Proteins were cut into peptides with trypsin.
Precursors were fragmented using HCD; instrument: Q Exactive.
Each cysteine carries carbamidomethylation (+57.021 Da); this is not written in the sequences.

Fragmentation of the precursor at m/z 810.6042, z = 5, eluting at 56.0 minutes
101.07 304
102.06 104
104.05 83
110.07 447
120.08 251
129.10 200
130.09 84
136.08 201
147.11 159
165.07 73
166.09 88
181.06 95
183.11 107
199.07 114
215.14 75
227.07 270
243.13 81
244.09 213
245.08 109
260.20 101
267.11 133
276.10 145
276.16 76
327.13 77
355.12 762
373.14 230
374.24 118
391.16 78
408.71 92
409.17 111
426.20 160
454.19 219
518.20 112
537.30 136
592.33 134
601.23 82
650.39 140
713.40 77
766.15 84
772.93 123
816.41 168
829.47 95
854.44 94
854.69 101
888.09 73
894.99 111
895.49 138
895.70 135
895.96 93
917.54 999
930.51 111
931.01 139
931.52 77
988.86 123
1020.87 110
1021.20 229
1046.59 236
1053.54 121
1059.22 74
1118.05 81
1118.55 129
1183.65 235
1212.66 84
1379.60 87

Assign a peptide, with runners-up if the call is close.
EDQVM[+15.9949]QQNPPKFDKIEDMAMLTFLHEPAVLYNLK
How sure: 98%
Other possibilities: nothing close

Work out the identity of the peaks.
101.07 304 imm. Q
102.06 104 a1
104.05 83 imm. M
110.07 447 imm. H
120.08 251 imm. F
129.10 200 y1-H2O
130.09 84 y1-NH3
136.08 201 imm. Y
147.11 159 y1
165.07 73 unknown
166.09 88 unknown
181.06 95 unknown
183.11 107 unknown
199.07 114 unknown
215.14 75 int LT
227.07 270 b2-H2O
243.13 81 int IE
244.09 213 int DQ
245.08 109 b2
260.20 101 y2
267.11 133 int HE
276.10 145 int M[+15.9949]Q
276.16 76 unknown
327.13 77 unknown
355.12 762 b3-H2O
373.14 230 b3
374.24 118 y3
391.16 78 unknown
408.71 92 unknown
409.17 111 unknown
426.20 160 unknown
454.19 219 b4-H2O
518.20 112 int M[+15.9949]QQN
537.30 136 y4
592.33 134 y10++
601.23 82 b5-H2O
650.39 140 y5
713.40 77 y12-H2O++
766.15 84 unknown
772.93 123 y13++
816.41 168 unknown
829.47 95 y14++
854.44 94 unknown
854.69 101 unknown
888.09 73 unknown
894.99 111 y15++
895.49 138 y15++ M+1
895.70 135 unknown
895.96 93 unknown
917.54 999 y8
930.51 111 y16++
931.01 139 y16++ M+1
931.52 77 unknown
988.86 123 unknown
1020.87 110 y26+++
1021.20 229 y26+++ M+1
1046.59 236 y9
1053.54 121 y18++
1059.22 74 unknown
1118.05 81 y19++
1118.55 129 y19++ M+1
1183.65 235 y10
1212.66 84 unknown
1379.60 87 unknown

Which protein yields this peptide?
Myosin-7 (MYH7, P12883), residues 73 to 106.

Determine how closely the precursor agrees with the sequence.
m/z (calc) = 810.6030; error = +1.5 ppm.

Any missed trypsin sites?
Yes; the enzyme missed 2, after K11 and K14.